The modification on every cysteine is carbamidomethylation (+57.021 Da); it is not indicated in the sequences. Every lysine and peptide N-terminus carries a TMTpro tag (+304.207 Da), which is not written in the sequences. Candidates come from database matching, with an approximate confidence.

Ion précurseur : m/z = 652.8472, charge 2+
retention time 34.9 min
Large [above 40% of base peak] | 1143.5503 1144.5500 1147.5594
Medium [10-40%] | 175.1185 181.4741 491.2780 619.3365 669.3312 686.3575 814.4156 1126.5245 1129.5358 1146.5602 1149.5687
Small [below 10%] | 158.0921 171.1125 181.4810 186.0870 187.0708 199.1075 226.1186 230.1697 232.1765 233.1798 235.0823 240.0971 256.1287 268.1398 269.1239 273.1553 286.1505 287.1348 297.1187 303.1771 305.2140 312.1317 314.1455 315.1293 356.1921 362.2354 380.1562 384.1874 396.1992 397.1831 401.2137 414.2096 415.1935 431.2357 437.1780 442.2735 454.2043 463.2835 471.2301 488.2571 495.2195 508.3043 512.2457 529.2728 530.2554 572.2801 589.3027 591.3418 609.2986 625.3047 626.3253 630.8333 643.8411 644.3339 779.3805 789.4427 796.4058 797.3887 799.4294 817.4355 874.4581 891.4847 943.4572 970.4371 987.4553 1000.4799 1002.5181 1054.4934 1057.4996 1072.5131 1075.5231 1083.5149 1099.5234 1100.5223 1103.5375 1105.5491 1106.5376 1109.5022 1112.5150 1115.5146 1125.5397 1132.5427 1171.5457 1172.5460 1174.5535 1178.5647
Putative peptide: GEQPTGQQR (very strong)
Formula: C47[13C]7H90N16[15N]2O19 | Monoisotopic mass: 1303.6805 Da | Intensity explained: 33% | Measured neutral mass: 1303.680 Da
Ion assignments: 158.0921 -> y1-NH3, 175.1185 -> y1, 256.1287 -> int PTG, 269.1239 -> int TGQ-H2O, 286.1505 -> y2-NH3, 287.1348 -> int TGQ, 303.1771 -> y2, 305.2140 -> whole tag, 314.1455 -> int GQQ, 362.2354 -> b1, 384.1874 -> int QPTG, 414.2096 -> y3-NH3, 415.1935 -> int TGQQ, 431.2357 -> y3, 463.2835 -> a2, 471.2301 -> y4-NH3, 488.2571 -> y4, 491.2780 -> b2, 512.2457 -> int PTGQQ, 572.2801 -> y5-NH3, 589.3027 -> y5, 591.3418 -> a3, 619.3365 -> b3, 643.8411 -> parent-H2O++, 644.3339 -> parent-NH3++, 669.3312 -> y6-NH3, 686.3575 -> y6, 789.4427 -> a5, 796.4058 -> y7-H2O, 797.3887 -> y7-NH3, 799.4294 -> b5-H2O, 814.4156 -> y7, 817.4355 -> b5, 874.4581 -> b6, 943.4572 -> y8, 1002.5181 -> b7

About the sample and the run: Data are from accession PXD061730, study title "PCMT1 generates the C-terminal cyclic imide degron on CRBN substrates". Species in the dataset: Homo sapiens and Mus musculus. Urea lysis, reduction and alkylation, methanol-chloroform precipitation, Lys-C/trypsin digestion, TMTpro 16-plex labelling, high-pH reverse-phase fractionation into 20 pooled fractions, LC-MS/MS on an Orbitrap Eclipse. Recorded for this sample: run type: fraction series; material: hippocampus; tmt channels: wild type and Crbn knockout mice (4 each); fraction: 4. Peptides were generated by digestion with trypsin. Mass spectrometer: Orbitrap Eclipse. Fragmentation method: HCD.